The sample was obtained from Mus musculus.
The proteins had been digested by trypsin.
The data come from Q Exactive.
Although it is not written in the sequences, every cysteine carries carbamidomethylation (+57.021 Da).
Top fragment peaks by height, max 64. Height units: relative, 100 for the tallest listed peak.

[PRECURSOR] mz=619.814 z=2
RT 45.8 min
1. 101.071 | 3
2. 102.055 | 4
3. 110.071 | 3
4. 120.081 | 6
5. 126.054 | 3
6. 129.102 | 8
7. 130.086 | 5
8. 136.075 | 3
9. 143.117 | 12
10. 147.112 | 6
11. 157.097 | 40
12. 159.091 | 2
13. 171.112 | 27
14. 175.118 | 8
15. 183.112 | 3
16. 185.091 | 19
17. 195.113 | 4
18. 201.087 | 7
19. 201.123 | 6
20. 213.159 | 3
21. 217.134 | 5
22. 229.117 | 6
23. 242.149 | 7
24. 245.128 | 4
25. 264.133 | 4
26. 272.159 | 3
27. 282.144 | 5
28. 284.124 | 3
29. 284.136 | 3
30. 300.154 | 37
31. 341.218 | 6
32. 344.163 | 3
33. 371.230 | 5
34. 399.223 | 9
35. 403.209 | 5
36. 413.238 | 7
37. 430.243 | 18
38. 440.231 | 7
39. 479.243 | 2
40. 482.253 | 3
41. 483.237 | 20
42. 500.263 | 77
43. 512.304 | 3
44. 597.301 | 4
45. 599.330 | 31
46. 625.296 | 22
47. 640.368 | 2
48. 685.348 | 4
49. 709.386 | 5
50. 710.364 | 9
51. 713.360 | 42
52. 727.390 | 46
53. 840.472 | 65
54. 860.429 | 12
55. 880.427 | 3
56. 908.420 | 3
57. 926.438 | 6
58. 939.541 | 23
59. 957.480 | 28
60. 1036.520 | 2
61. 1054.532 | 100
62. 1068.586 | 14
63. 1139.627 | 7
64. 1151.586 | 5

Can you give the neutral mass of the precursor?
The calculation (m/z − 1.00728) × 2 returns 1237.613 Da.

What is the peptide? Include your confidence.
SPPPFPGEPWK
Match confidence: almost certain, 99%

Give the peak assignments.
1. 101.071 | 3 ?
2. 102.055 | 4 Imm-E
3. 110.071 | 3 ?
4. 120.081 | 6 Imm-F
5. 126.054 | 3 ?
6. 129.102 | 8 y1-18
7. 130.086 | 5 y1-17
8. 136.075 | 3 ?
9. 143.117 | 12 ?
10. 147.112 | 6 y1
11. 157.097 | 40 a2
12. 159.091 | 2 Imm-W
13. 171.112 | 27 ?
14. 175.118 | 8 ?
15. 183.112 | 3 ?
16. 185.091 | 19 b2
17. 195.113 | 4 ?
18. 201.087 | 7 ?
19. 201.123 | 6 ?
20. 213.159 | 3 ?
21. 217.134 | 5 ?
22. 229.117 | 6 ?
23. 242.149 | 7 ?
24. 245.128 | 4 ?
25. 264.133 | 4 b3-18
26. 272.159 | 3 ?
27. 282.144 | 5 b3
28. 284.124 | 3 int. PGE
29. 284.136 | 3 ?
30. 300.154 | 37 ?
31. 341.218 | 6 ?
32. 344.163 | 3 ?
33. 371.230 | 5 ?
34. 399.223 | 9 ?
35. 403.209 | 5 ?
36. 413.238 | 7 ?
37. 430.243 | 18 y3
38. 440.231 | 7 ?
39. 479.243 | 2 y8(2+)
40. 482.253 | 3 ?
41. 483.237 | 20 ?
42. 500.263 | 77 ?
43. 512.304 | 3 ?
44. 597.301 | 4 ?
45. 599.330 | 31 ?
46. 625.296 | 22 int. PPFPGE
47. 640.368 | 2 ?
48. 685.348 | 4 ?
49. 709.386 | 5 ?
50. 710.364 | 9 ?
51. 713.360 | 42 y6
52. 727.390 | 46 ?
53. 840.472 | 65 ?
54. 860.429 | 12 y7
55. 880.427 | 3 ?
56. 908.420 | 3 ?
57. 926.438 | 6 ?
58. 939.541 | 23 ?
59. 957.480 | 28 y8
60. 1036.520 | 2 y9-18
61. 1054.532 | 100 y9
62. 1068.586 | 14 ?
63. 1139.627 | 7 ?
64. 1151.586 | 5 y10
Likely also present: VAEVLQVPPMR (2+, m/z 619.85): 171.112 is b2, 175.118 is y1, 300.154 is b3, 399.223 is b4, 403.209 is y3, 500.263 is y4, 512.304 is b5, 599.330 is y5, 640.368 is b6, 727.390 is y6, 840.472 is y7, 939.541 is y8, 1068.586 is y9, 1139.627 is y10